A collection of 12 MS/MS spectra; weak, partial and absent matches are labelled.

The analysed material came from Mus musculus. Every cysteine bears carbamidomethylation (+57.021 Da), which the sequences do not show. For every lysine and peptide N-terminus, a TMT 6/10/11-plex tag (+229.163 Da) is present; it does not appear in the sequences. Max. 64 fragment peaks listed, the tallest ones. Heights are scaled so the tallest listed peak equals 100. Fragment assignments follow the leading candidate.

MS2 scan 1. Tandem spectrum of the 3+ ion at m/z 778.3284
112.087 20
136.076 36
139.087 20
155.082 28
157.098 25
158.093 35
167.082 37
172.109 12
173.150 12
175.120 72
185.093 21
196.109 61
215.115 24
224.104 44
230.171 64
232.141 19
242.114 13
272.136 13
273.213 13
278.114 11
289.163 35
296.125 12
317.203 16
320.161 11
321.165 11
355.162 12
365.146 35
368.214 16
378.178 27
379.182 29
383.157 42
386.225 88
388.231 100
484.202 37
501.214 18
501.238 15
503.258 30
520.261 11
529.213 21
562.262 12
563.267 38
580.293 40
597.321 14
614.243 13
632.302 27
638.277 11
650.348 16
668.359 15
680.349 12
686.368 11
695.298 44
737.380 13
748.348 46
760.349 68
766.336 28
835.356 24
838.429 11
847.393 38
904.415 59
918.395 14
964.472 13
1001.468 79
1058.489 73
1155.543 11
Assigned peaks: {"y1 +R": 175.120, "y2 +G": 232.141, "y3 +G": 289.163, "y4 +V": 388.231, "y5 +D": 503.258, "y6 +E": 632.302, "y8 +SQ": 847.393, "y9 +G": 904.415, "y10 +P": 1001.468, "y10^2+": 501.238, "y11 +G": 1058.489, "y12 +P": 1155.543, "b1 +S": 317.203, "b2 +S[+79.9663]": 484.202, "b4 +PG": 638.277, "b5 +G": 695.298, "b6 +A": 766.336, "y1-NH3": 158.093, "y2-NH3": 215.115, "y3-NH3": 272.136, "b2-H3PO4": 386.225, "b5-H3PO4": 597.321, "b6-H3PO4": 668.359, "b7-H2O": 835.356, "internal-PG": 155.082, "internal-VG": 157.098, "internal-PGS-H2O": 224.104, "internal-PGS": 242.114, "internal-PGSQED": 614.243, "R-NH3 immonium": 112.087, "tag ion": 230.171}
Ranked matches:
1. SS[+79.9663]PGGASTGS[+79.9663]PGPGSQEDVGGR (0.50)
2. SS[+79.9663]PGGAS[+79.9663]TGSPGPGSQEDVGGR (0.40)
3. SS[+79.9663]PGGAST[+79.9663]GSPGPGSQEDVGGR (0.05)

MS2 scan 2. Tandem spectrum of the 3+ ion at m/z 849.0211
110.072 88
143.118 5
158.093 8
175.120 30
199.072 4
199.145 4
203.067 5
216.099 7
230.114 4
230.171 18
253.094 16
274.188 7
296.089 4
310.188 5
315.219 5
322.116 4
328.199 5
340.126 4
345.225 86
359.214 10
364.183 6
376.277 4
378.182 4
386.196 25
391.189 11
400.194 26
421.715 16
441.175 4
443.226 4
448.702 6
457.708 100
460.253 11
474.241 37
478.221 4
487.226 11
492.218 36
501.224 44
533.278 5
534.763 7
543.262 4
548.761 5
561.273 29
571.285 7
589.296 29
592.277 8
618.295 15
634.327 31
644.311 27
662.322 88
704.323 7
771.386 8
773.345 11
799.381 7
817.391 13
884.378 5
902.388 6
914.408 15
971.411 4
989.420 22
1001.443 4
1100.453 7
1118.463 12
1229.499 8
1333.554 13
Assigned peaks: {"y1 +R": 175.120, "y3 +GI": 345.225, "y4 +D": 460.253, "y5 +E": 589.296, "y6 +D": 704.323, "b1 +E": 359.214, "b2 +D": 474.241, "b3 +S": 561.273, "b4 +T": 662.322, "b5 +H": 799.381, "b5^2+": 400.194, "b6 +D": 914.408, "b6^2+": 457.708, "b7 +S": 1001.443, "b7^2+": 501.224, "b12^2+": 773.345, "y1-NH3": 158.093, "y3-NH3": 328.199, "y4-NH3": 443.226, "y5-H2O": 571.285, "y8-H3PO4": 902.388, "y9-H3PO4": 989.420, "y10-H3PO4": 1118.463, "y12-H3PO4": 1333.554, "b3-H2O": 543.262, "b4-H2O": 644.311, "b5-H2O^2+": 391.189, "b6-H2O^2+": 448.702, "b7-H2O^2+": 492.218, "b8-H2O^2+": 548.761, "b9-H2O^2+": 592.277, "a3": 533.278, "a4": 634.327, "a5": 771.386, "internal-DS": 203.067, "internal-SQ": 216.099, "internal-HD": 253.094, "internal-HDS-H2O": 322.116, "internal-HDS": 340.126, "internal-DSTH": 441.175, "H immonium": 110.072, "tag ion": 230.171}
Ranked matches:
1. EDSTHDSLSQESES[+79.9663]DEDGIR (0.70)
2. EDSTHDSLSQES[+79.9663]ESDEDGIR (0.25)

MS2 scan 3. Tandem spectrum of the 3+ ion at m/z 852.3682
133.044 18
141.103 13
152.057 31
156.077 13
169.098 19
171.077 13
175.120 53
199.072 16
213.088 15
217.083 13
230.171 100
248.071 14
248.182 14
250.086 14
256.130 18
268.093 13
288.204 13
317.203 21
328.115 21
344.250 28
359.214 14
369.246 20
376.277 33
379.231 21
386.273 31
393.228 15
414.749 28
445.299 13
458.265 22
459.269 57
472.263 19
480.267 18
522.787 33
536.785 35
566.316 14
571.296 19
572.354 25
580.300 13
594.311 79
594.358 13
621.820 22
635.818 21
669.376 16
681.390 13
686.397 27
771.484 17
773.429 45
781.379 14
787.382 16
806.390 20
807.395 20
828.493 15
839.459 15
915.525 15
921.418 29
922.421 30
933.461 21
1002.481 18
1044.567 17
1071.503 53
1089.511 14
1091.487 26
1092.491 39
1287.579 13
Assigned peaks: {"y1 +R": 175.120, "y2 +I": 288.204, "y4 +GN": 459.269, "y5 +L": 572.354, "y6 +N": 686.397, "y7 +S": 773.429, "y8 +C": 933.461, "b1 +R": 386.273, "b5^2+": 393.228, "b7^2+ +AS": 472.263, "b8^2+ +E": 536.785, "y6-NH3": 669.376, "y9-H3PO4": 1002.481, "y10-H3PO4": 1089.511, "b3-NH3": 594.358, "b4-NH3": 681.390, "b6-NH3": 839.459, "b9-H3PO4^2+": 571.296, "b10-H3PO4^2+": 635.818, "C(cam) immonium": 133.044, "tag ion": 230.171}
Ranked matches:
1. RPQSSASES[+79.9663]ESS[+79.9663]CSNLGNIR (0.85)
2. RPQSSASES[+79.9663]ES[+79.9663]SCSNLGNIR (0.05)

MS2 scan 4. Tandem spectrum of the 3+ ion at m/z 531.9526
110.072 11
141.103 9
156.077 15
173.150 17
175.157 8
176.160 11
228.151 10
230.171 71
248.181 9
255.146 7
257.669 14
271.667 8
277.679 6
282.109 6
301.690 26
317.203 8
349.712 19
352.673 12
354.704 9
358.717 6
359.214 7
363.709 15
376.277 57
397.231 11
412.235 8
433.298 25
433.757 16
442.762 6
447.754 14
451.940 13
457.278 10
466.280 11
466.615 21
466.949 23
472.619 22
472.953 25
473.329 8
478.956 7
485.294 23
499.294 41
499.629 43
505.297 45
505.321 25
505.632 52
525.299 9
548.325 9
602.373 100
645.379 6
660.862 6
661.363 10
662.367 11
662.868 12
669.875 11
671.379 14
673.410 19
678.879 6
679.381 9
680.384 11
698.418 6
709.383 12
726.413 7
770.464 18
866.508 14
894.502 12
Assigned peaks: {"y1 +K": 376.277, "y2 +E": 505.321, "y3 +P": 602.373, "y3^2+": 301.690, "y4 +A": 673.410, "y5 +P": 770.464, "b1 +S": 317.203, "b2-H2O^2+": 228.151, "b3-H3PO4^2+": 271.667, "b5-H3PO4": 726.413, "b5-H3PO4^2+": 363.709, "b6-H3PO4^2+": 412.235, "b7-H3PO4": 894.502, "b7-H3PO4^2+": 447.754, "p-H3PO4^3+": 499.294, "tag ion": 230.171, "p-H3PO4^3+ iso1": 499.629}
Ranked matches:
1. SRS[+79.9663]PSPAPEK (0.70)
2. SRSPS[+79.9663]PAPEK (0.15)
3. S[+79.9663]RSPSPAPEK (0.10)

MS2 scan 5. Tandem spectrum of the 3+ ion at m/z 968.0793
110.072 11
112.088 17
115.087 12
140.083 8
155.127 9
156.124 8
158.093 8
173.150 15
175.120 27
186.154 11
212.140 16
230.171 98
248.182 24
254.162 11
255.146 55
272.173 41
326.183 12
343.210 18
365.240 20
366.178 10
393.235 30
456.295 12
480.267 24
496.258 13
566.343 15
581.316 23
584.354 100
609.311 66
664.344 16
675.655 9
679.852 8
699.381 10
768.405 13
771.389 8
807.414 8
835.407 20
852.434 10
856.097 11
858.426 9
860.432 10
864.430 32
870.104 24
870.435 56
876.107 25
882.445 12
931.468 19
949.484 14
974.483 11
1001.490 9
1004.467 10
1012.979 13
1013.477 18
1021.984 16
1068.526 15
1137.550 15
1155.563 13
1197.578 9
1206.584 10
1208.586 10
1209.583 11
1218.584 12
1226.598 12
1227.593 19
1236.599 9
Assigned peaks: {"y1 +R": 175.120, "y2 +P": 272.173, "y3 +A": 343.210, "y4 +L": 456.295, "y5 +Q": 584.354, "y6 +D": 699.381, "b1 +Y": 393.235, "b2 +S": 480.267, "b3 +E": 609.311, "b5 +PE": 835.407, "b6^2+ +R": 496.258, "y1-NH3": 158.093, "y2-H2O": 254.162, "y2-NH3": 255.146, "y3-NH3": 326.183, "y7-H3PO4": 768.405, "y8-H3PO4": 931.468, "y9-H3PO4": 1068.526, "y10-H3PO4": 1155.563, "y11-H3PO4": 1226.598, "b6-NH3": 974.483, "a1": 365.240, "a3": 581.316, "a5": 807.414, "H immonium": 110.072, "R-NH3 immonium": 112.088, "tag ion": 230.171}
Ranked matches:
1. YSEPERPS[+79.9663]S[+79.9663]RASHYS[+79.9663]DQLAPR (0.65)
2. YSEPERPSS[+79.9663]RAS[+79.9663]HYS[+79.9663]DQLAPR (0.15)
3. YSEPERPS[+79.9663]SRAS[+79.9663]HYS[+79.9663]DQLAPR (0.15)

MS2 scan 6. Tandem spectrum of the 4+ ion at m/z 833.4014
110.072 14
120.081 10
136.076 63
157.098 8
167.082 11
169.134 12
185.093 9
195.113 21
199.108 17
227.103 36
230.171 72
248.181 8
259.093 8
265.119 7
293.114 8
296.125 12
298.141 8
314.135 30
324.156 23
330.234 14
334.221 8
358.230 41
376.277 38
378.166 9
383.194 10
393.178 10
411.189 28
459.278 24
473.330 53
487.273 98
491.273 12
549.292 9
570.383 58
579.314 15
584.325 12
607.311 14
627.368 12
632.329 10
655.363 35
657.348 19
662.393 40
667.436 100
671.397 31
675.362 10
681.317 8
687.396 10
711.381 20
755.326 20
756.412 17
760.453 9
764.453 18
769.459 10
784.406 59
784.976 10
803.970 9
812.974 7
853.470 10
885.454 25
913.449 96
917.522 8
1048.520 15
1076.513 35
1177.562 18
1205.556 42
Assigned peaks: {"y1 +K": 376.277, "y2 +P": 473.330, "y3 +P": 570.383, "y4 +P": 667.436, "y4^2+": 334.221, "b1 +Q": 358.230, "b2 +E": 487.273, "b3 +P": 584.325, "b4 +A": 655.363, "b5 +E": 784.406, "b6 +E": 913.449, "b7 +Y": 1076.513, "b8 +E": 1205.556, "y11-H3PO4^2+": 671.397, "y11-H2O^2+": 711.381, "y13-H3PO4^2+": 769.459, "a1": 330.234, "a2": 459.278, "a4": 627.368, "a5": 756.412, "a6": 885.454, "a7": 1048.520, "a8": 1177.562, "internal-SP-CO": 157.098, "internal-SP-H2O": 167.082, "internal-SP": 185.093, "internal-PP": 195.113, "internal-EP-CO": 199.108, "internal-EP": 227.103, "internal-EE": 259.093, "internal-EY-CO": 265.119, "internal-EY": 293.114, "internal-EPA": 298.141, "internal-EPP": 324.156, "Y immonium": 136.076, "tag ion": 230.171}
Ranked matches:
1. QEPAEEYEPPES[+79.9663]PVPPARSPS[+79.9663]PPPK (0.55)
2. QEPAEEYEPPES[+79.9663]PVPPARS[+79.9663]PSPPPK (0.25)
3. QEPAEEYEPPESPVPPARS[+79.9663]PS[+79.9663]PPPK (0.15)

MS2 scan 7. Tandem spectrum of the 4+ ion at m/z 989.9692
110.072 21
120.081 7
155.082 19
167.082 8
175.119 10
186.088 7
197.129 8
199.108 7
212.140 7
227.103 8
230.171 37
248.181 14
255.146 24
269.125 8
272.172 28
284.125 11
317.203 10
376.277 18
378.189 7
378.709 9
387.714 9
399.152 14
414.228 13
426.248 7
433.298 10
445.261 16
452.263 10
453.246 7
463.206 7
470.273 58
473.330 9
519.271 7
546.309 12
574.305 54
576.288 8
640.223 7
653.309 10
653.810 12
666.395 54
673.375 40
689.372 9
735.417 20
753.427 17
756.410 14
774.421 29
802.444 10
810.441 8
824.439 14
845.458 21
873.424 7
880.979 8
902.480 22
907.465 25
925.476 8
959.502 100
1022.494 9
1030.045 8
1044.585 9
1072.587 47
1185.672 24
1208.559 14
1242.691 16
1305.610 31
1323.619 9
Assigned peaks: {"y1 +R": 175.119, "y2 +P": 272.172, "y4 +PT": 470.273, "y6 +PV": 666.395, "b1 +S": 317.203, "b2 +Q": 445.261, "b3 +E": 574.305, "b4 +V": 673.375, "b5 +T": 774.421, "b6 +A": 845.458, "b7 +G": 902.480, "b8 +G": 959.502, "b9 +I": 1072.587, "b10 +L": 1185.672, "b11 +G": 1242.691, "b15^2+": 824.439, "b16^2+ +L": 880.979, "y2-NH3": 255.146, "y4-H2O": 452.263, "y4-NH3": 453.246, "y7-H3PO4": 735.417, "y9-H3PO4": 907.465, "y10-H3PO4": 1022.494, "y12-H3PO4": 1208.559, "y13-H3PO4": 1305.610, "y13-H3PO4^2+": 653.309, "b5-H2O": 756.410, "a3": 546.309, "a9": 1044.585, "internal-GP": 155.082, "internal-AGG": 186.088, "internal-PV": 197.129, "internal-TP": 199.108, "internal-PGN": 269.125, "internal-PGE": 284.125, "internal-PGED": 399.152, "internal-PGNHL": 519.271, "H immonium": 110.072, "tag ion": 230.171, "y13-H3PO4^2+ iso1": 653.810}
Ranked matches:
1. SQEVTAGGILGPGNHLLDS[+79.9663]PSLTPGEDGDS[+79.9663]PVPTPR (0.60)
2. SQEVTAGGILGPGNHLLDSPSLT[+79.9663]PGEDGDS[+79.9663]PVPTPR (0.25)
3. SQEVTAGGILGPGNHLLDSPS[+79.9663]LTPGEDGDS[+79.9663]PVPTPR (0.15)

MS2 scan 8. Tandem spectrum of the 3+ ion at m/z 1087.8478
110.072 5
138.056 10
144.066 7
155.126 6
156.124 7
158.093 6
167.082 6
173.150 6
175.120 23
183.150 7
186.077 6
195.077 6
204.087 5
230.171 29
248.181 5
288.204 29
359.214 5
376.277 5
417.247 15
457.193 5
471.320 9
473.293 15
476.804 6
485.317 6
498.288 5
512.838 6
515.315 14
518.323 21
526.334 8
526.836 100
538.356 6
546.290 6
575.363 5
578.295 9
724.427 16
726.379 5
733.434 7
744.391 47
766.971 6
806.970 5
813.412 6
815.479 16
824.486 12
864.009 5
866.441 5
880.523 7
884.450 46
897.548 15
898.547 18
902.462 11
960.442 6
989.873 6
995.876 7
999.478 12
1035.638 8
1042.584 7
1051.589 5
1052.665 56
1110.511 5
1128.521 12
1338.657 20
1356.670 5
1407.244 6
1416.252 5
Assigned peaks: {"y1 +R": 175.120, "y2 +L": 288.204, "y3 +E": 417.247, "y4 +E": 546.290, "y6 +PT": 744.391, "b1 +E": 359.214, "b2 +R": 515.315, "b4^2+ +PK": 485.317, "y1-NH3": 158.093, "y6-H2O": 726.379, "y7-H3PO4": 813.412, "y8-H3PO4": 884.450, "y9-H3PO4": 999.478, "y10-H3PO4": 1128.521, "y12-H3PO4": 1338.657, "b2-NH3": 498.288, "b4-NH3^2+": 476.804, "b5-H3PO4": 1052.665, "b5-H3PO4^2+": 526.836, "b6-H3PO4^2+": 575.363, "b9-H3PO4^2+": 724.427, "internal-PTEE": 457.193, "tag ion": 230.171}
Ranked matches:
1. ERPKT[+79.9663]PPSNLS[+79.9663]PIEDAS[+79.9663]PTEELR (0.98)

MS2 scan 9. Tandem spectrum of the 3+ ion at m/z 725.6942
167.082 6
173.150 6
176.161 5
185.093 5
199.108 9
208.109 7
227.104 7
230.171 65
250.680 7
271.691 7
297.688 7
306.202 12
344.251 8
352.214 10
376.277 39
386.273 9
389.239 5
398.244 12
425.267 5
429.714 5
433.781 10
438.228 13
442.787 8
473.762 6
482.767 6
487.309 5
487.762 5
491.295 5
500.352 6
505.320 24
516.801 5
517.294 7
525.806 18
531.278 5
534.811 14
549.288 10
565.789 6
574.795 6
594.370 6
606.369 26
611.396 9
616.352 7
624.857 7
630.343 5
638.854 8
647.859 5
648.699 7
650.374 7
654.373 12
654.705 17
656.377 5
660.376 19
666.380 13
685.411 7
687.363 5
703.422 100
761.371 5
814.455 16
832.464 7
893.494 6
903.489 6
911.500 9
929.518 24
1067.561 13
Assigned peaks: {"y1 +K": 376.277, "y2 +E": 505.320, "y3 +T": 606.369, "y4 +P": 703.422, "y4^2+": 352.214, "y5 +E": 832.464, "y6 +P": 929.518, "b1 +R": 386.273, "b2^2+ +R": 271.691, "y2-H2O": 487.309, "y4-H2O": 685.411, "y5-H2O": 814.455, "y6-H2O": 911.500, "b3-H3PO4": 611.396, "b3-H3PO4^2+": 306.202, "b5-H3PO4^2+": 438.228, "b6-H3PO4^2+": 487.762, "b7-H3PO4^2+": 531.278, "b8-H3PO4^2+": 574.795, "internal-SP-H2O": 167.082, "internal-SP": 185.093, "internal-PT": 199.108, "internal-PE": 227.104, "tag ion": 230.171}
Ranked matches:
1. RRS[+79.9663]PS[+79.9663]VSSPEPTEK (0.60)
2. RRS[+79.9663]PSVSS[+79.9663]PEPTEK (0.30)

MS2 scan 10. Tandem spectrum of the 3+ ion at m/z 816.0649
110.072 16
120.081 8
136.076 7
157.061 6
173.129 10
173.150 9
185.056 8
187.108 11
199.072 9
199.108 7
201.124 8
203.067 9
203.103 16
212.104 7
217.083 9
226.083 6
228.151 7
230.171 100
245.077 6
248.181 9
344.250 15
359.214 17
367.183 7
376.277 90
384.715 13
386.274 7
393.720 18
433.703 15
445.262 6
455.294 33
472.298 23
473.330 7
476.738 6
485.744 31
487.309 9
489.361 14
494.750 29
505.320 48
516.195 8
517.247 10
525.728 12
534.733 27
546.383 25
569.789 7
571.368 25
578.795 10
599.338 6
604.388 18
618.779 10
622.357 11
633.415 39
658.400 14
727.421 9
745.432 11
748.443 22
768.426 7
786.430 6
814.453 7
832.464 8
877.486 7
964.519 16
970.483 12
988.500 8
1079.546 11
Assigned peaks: {"y1 +K": 376.277, "y2 +L": 489.361, "y3 +G": 546.383, "y4 +S": 633.415, "y5 +D": 748.443, "y6 +E": 877.486, "y7 +S": 964.519, "y8 +D": 1079.546, "b1 +R": 386.274, "b5^2+": 433.703, "b7^2+ +SD": 534.733, "b2-H3PO4": 455.294, "b2-H3PO4^2+": 228.151, "b4-H2O^2+": 367.183, "b5-H3PO4": 768.426, "b5-H3PO4^2+": 384.715, "b7-H3PO4": 970.483, "b7-H3PO4^2+": 485.744, "b7-H2O^2+": 525.728, "b9-H3PO4^2+": 578.795, "b9-H2O^2+": 618.779, "internal-SL-CO": 173.129, "internal-DS-H2O": 185.056, "internal-VS": 187.108, "internal-TD-H2O": 199.072, "internal-PT": 199.108, "internal-SL": 201.124, "internal-DS": 203.067, "internal-TD": 217.083, "internal-ED": 245.077, "internal-PTDSD": 516.195, "tag ion": 230.171}
Ranked matches:
1. RS[+79.9663]PTDSDVSLDSEDSGLK (0.95)

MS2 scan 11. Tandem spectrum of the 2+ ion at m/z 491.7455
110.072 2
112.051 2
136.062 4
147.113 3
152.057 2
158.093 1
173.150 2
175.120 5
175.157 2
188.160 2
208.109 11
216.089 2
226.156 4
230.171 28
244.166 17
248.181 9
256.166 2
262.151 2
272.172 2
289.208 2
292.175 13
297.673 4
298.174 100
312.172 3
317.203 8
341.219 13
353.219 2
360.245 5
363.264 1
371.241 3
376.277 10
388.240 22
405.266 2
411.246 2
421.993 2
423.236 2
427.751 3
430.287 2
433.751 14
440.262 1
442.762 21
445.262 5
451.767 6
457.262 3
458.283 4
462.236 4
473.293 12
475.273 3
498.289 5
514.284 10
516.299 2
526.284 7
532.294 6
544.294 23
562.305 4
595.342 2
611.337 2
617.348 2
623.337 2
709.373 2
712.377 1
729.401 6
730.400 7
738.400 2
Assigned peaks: {"y1 +R": 175.120, "b1 +S": 317.203, "b2 +A": 388.240, "b3 +G": 445.262, "y1-NH3": 158.093, "y4-H3PO4": 440.262, "a1": 289.208, "a2": 360.245, "p-H3PO4^2+": 442.762, "tag ion": 230.171}
Ranked matches:
1. SAGVPS[+79.9663]R (0.90)

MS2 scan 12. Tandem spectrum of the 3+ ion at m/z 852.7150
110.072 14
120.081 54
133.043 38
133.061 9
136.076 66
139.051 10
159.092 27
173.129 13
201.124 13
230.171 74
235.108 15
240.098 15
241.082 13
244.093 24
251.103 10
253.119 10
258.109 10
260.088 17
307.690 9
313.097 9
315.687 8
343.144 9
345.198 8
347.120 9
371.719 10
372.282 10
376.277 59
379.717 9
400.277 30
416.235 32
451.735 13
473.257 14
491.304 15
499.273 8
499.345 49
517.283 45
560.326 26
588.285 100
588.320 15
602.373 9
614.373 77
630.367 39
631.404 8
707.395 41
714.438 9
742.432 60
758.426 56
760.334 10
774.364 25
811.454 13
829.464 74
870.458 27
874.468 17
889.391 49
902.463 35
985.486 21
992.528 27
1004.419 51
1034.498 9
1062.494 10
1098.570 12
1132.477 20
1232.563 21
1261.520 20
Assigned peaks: {"y1 +K": 376.277, "y2 +D": 491.304, "b2 +AD": 416.235, "b3 +G": 473.257, "b4 +D": 588.285, "b5 +W": 774.364, "b6 +D": 889.391, "b7 +D": 1004.419, "b8 +Q": 1132.477, "b9 +E": 1261.520, "y3-H3PO4": 560.326, "y4-H3PO4": 707.395, "y5-H3PO4": 870.458, "y6-H3PO4": 985.486, "y7-H3PO4": 1098.570, "F immonium": 120.081, "Y immonium": 136.076, "W immonium": 159.092, "tag ion": 230.171}
Ranked matches:
1. ADGDWDDQEVLDYFS[+79.9663]DK (0.99)